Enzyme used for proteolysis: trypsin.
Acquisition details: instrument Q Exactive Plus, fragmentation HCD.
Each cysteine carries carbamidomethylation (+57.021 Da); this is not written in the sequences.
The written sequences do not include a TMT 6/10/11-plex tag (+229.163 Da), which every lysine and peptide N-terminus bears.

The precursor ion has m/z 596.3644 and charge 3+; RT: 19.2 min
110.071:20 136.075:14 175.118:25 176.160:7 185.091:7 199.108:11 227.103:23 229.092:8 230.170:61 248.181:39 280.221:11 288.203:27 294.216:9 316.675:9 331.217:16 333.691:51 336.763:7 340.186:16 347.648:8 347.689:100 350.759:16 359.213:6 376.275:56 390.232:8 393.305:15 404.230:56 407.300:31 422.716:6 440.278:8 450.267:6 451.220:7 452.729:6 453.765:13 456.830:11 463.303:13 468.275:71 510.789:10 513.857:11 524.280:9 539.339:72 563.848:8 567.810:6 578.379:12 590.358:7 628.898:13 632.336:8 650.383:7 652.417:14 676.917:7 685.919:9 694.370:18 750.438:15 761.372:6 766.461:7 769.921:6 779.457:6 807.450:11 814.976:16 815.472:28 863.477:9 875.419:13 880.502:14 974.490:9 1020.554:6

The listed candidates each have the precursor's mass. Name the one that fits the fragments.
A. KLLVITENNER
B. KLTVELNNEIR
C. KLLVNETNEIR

C (KLLVNETNEIR). Ion matches (b and y): 7 for A, 7 for B and 16 for C.

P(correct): 99%
Fragment assignments: 230.170: intact tag; 407.300: b3^2+; 288.203: y2; 175.118: y1; 350.759: b2^2+; 750.438: b9^2+; 628.898: b7^2+; 875.419: y7; 578.379: b6^2+; 456.830: b4^2+; 513.857: b5^2+; 974.490: y8; 294.216: b1^2+; 685.919: b8^2+; 316.675: y5^2+; 632.336: y5; 590.358: p-H2O^3+; 676.917: b8-H2O^2+; 761.372: y6